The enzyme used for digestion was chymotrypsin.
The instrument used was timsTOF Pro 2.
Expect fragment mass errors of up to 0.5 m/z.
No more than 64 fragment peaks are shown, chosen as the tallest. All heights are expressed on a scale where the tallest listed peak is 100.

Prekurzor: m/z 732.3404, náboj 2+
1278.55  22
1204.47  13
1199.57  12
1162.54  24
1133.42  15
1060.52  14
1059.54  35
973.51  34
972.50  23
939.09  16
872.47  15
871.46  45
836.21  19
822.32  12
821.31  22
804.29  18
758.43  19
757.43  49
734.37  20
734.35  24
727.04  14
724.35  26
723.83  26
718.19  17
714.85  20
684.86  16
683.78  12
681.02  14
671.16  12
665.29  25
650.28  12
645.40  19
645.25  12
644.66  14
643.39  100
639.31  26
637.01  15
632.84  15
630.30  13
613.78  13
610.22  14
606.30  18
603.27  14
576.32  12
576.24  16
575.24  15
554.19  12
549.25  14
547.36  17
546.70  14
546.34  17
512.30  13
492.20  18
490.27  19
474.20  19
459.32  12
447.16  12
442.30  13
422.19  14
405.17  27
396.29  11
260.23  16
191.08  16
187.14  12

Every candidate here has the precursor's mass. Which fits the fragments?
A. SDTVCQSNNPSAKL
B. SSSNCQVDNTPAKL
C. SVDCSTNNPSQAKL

C, SVDCSTNNPSQAKL.

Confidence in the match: 0.99
Fragment ions:
187.14 → b2
260.23 → y2
405.17 → b4
442.30 → y4-NH3
459.32 → y4
474.20 → b5-H2O
492.20 → b5
546.34 → y5
575.24 → b6-H2O
639.31 → y12 2+
643.39 → y6
757.43 → y7
758.43 → y7 M+1
804.29 → b8-NH3
821.31 → b8
822.32 → b8 M+1
871.46 → y8
872.47 → y8 M+1
972.50 → y9
1059.54 → y10
1060.52 → y10 M+1
1133.42 → b11
1162.54 → y11
1204.47 → b12